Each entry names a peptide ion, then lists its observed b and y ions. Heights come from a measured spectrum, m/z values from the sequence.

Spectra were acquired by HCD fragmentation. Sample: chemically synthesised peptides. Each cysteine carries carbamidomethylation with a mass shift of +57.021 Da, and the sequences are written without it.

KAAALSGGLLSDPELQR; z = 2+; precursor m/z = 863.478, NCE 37
175.119 = 7.0 "y1+"
200.139 = 2.0 "b2+"
271.176 = 4.0 "b3+"
303.178 = 2.0 "y2+"
342.214 = 6.0 "b4+"
416.262 = 9.0 "y3+"
455.298 = 5.0 "b5+"
542.330 = 2.0 "b6+"
642.357 = 100.0 "y5+"
656.373 = 1.0 "b8+"
757.384 = 1.0 "y6+"
769.457 = 2.0 "b9+"
844.416 = 4.0 "y7+"
957.500 = 4.0 "y8+"
1070.584 = 2.0 "y9+"
1084.600 = 2.0 "b12+"
1127.605 = 3.0 "y10+"
1184.627 = 8.0 "y11+"
1271.659 = 14.0 "y12+"
1384.743 = 6.0 "y13+"
1455.780 = 3.0 "y14+"
1526.817 = 2.0 "y15+"
1597.854 = 2.0 "y16+"

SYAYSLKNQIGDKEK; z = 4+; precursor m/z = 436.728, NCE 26
147.113 = 10.2 "y1+"
251.103 = 28.6 "b2+"
276.155 = 4.1 "y2+"
288.653 = 4.1 "y5++"
322.140 = 10.2 "b3+"
345.195 = 2.0 "y6++"
404.250 = 10.2 "y3+"
420.570 = 6.1 "y11+++"
466.246 = 4.1 "y8++"
474.924 = 24.5 "y12+++"
498.603 = 57.1 "y13+++"
519.277 = 4.1 "y4+"
530.293 = 16.3 "y9++"
552.958 = 10.2 "y14+++"
576.299 = 46.9 "y5+"
586.835 = 14.3 "y10++"
630.351 = 100.0 "y11++"
689.383 = 6.1 "y6+"
711.883 = 28.6 "y12++"
747.402 = 8.2 "y13++"
931.484 = 4.1 "y8+"

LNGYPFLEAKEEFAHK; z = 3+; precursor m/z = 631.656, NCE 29
147.113 = 3.0 "y1+"
228.134 = 11.0 "b2+"
284.172 = 4.0 "y2+"
285.156 = 7.0 "b3+"
355.209 = 2.0 "y3+"
480.251 = 3.0 "y8++"
502.277 = 3.0 "y4+"
601.314 = 6.0 "y10++"
631.320 = 20.0 "y5+"
631.824 = 6.0 "b11++"
674.848 = 6.0 "y11++"
723.375 = 100.0 "y12++"
760.362 = 6.0 "y6+"
804.906 = 7.0 "y13++"
805.398 = 4.0 "b14++"
833.417 = 30.0 "y14++"
873.928 = 1.0 "b15++"
888.457 = 5.0 "y7+"
890.439 = 19.0 "y15++"
959.495 = 7.0 "y8+"
1088.537 = 8.0 "y9+"
1201.621 = 6.0 "y10+"
1348.690 = 2.0 "y11+"
1445.742 = 6.0 "y12+"

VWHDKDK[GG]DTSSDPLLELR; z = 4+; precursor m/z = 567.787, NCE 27
175.119 = 5.0 "y1+"
265.668 = 5.0 "y4++"
286.155 = 5.0 "b2+"
288.203 = 18.0 "y2+"
370.737 = 29.0 "y6++"
417.246 = 35.0 "y3+"
423.214 = 6.0 "b3+"
510.227 = 7.0 "b12+++"
530.330 = 100.0 "y4+"
538.241 = 3.0 "b4+"
542.578 = 11.0 "b13+++"
569.767 = 2.0 "b8++"
620.291 = 3.0 "b9++"
643.414 = 17.0 "y5+"
663.807 = 3.0 "b10++"
666.336 = 4.0 "b5+"
707.323 = 6.0 "b11++"
740.466 = 13.0 "y6+"
764.837 = 83.0 "b12++"
813.363 = 22.0 "b13++"
869.905 = 14.0 "b14++"
1138.528 = 1.0 "b8+"

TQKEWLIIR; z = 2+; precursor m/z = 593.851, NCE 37
175.119 = 36.0 "y1+"
230.114 = 36.0 "b2+"
288.203 = 15.0 "y2+"
358.208 = 2.0 "b3+"
401.287 = 22.0 "y3+"
479.298 = 13.0 "y7++"
487.251 = 12.0 "b4+"
514.371 = 34.0 "y4+"
700.450 = 99.0 "y5+"
786.414 = 2.0 "b6+"
829.493 = 100.0 "y6+"
957.588 = 90.0 "y7+"
1085.647 = 2.0 "y8+"

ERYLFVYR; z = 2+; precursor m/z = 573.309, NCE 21
175.119 = 13.0 "y1+"
286.151 = 6.0 "b2+"
338.182 = 2.0 "y2+"
437.251 = 1.0 "y3+"
508.787 = 100.0 "y7++"
584.319 = 5.0 "y4+"
709.367 = 1.0 "b5+"
808.435 = 4.0 "b6+"
860.466 = 8.0 "y6+"
971.499 = 8.0 "b7+"

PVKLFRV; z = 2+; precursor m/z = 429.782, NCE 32
118.086 = 3.0 "y1+"
197.128 = 14.0 "b2+"
274.187 = 4.0 "y2+"
325.223 = 2.0 "b3+"
331.721 = 8.0 "y5++"
371.242 = 1.0 "b6++"
381.255 = 3.0 "y6++"
421.256 = 12.0 "y3+"
438.307 = 2.0 "b4+"
534.340 = 37.0 "y4+"
662.435 = 100.0 "y5+"
761.503 = 34.0 "y6+"

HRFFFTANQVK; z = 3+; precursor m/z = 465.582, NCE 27
147.113 = 36.0 "y1+"
147.587 = 5.0 "b2++"
221.121 = 7.0 "b3++"
246.181 = 14.0 "y2+"
280.164 = 2.0 "y5++"
294.167 = 11.0 "b2+"
294.656 = 33.0 "b4++"
330.687 = 10.0 "y6++"
368.190 = 53.0 "b5++"
374.240 = 3.0 "y3+"
418.714 = 38.0 "b6++"
441.236 = 8.0 "b3+"
454.232 = 34.0 "b7++"
488.283 = 37.0 "y4+"
511.254 = 58.0 "b8++"
559.320 = 73.0 "y5+"
575.283 = 65.0 "b9++"
588.304 = 41.0 "b4+"
624.817 = 7.0 "b10++"
629.341 = 19.0 "y10++"
660.367 = 100.0 "y6+"
735.373 = 33.0 "b5+"
807.436 = 22.0 "y7+"
836.420 = 9.0 "b6+"
907.457 = 12.0 "b7+"
954.504 = 3.0 "y8+"
1021.500 = 17.0 "b8+"
1101.573 = 3.0 "y9+"
1149.559 = 5.0 "b9+"

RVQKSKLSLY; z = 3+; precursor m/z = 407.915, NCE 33
182.081 = 100.0 "y1+"
192.621 = 1.0 "b3++"
256.177 = 20.0 "b2+"
295.165 = 6.0 "y2+"
300.185 = 4.0 "b5++"
364.232 = 21.0 "b6++"
384.235 = 22.0 "b3+"
420.774 = 22.0 "b7++"
464.290 = 41.0 "b8++"
512.330 = 24.0 "b4+"
520.832 = 50.0 "b9++"
599.362 = 5.0 "b5+"
623.376 = 2.0 "y5+"
710.408 = 5.0 "y6+"
727.457 = 9.0 "b6+"
840.541 = 5.0 "b7+"
927.573 = 3.0 "b8+"

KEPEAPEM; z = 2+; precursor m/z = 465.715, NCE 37
150.058 = 81.0 "y1+"
242.624 = 1.0 "b4++"
258.145 = 20.0 "b2+"
279.101 = 5.0 "y2+"
326.669 = 1.0 "b6++"
355.198 = 11.0 "b3+"
376.154 = 28.0 "y3+"
447.191 = 3.0 "y4+"
484.240 = 24.0 "b4+"
555.277 = 100.0 "b5+"
652.330 = 2.0 "b6+"
781.373 = 6.0 "b7+"

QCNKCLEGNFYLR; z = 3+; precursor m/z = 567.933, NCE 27
175.119 = 26.0 "y1+"
288.203 = 27.0 "y2+"
289.096 = 7.0 "b2+"
299.671 = 7.0 "y4++"
402.678 = 7.0 "b6++"
451.266 = 50.0 "y3+"
598.335 = 44.0 "y4+"
650.329 = 11.0 "y10++"
691.265 = 7.0 "b5+"
707.351 = 22.0 "y11++"
712.378 = 31.0 "y5+"
769.399 = 100.0 "y6+"
898.442 = 47.0 "y7+"
1011.526 = 7.0 "y8+"
1171.556 = 6.0 "y9+"